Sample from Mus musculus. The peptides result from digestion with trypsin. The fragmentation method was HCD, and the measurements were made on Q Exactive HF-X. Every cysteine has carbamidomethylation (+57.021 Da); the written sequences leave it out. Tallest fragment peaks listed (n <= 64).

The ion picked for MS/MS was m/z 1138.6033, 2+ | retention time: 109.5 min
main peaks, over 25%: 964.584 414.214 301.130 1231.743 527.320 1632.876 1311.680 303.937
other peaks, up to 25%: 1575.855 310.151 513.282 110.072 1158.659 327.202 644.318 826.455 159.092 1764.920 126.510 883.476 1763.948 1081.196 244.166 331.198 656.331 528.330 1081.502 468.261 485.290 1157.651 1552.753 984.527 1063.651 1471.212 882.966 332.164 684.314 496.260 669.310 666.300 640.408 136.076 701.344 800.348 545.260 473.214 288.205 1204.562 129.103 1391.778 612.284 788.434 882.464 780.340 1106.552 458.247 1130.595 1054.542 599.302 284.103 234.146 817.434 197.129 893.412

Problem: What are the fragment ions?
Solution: 129.103 y1-H2O, 159.092 imm W, 197.129 int. VP, 244.166 y2, 284.103 b2-NH3, 301.130 b2, 327.202 int. NLV, 331.198 y3, 414.214 b3, 458.247 int. NLVM, 485.290 a4, 496.260 b4-NH3, 513.282 b4, 527.320 y5, 612.284 int. PSCPAV, 640.408 y6, 644.318 b5, 684.314 b6-NH3, 701.344 b6, 788.434 y15^2, 882.464 y17^2, 882.966 y17^2 13C, 964.584 y9, 1063.651 y10, 1231.743 y12, 1391.778 y13, 1575.855 y15, 1632.876 y16

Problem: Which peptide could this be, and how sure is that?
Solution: WNLVMGPSCPAVPLNLPVSPK
Estimated confidence: 99%
Alternative assignments: -

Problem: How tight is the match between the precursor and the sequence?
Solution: The expected m/z is 1138.6001, making the error +2.8 ppm.

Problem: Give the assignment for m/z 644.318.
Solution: The peak at m/z 644.318 belongs to b5, i.e. the first 5 residues (WNLVM), charge 1+.

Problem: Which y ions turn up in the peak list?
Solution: y2, y3, y5, y6, y9, y10, y12, y13, y15, y16 and y17.

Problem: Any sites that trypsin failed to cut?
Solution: The peptide contains none.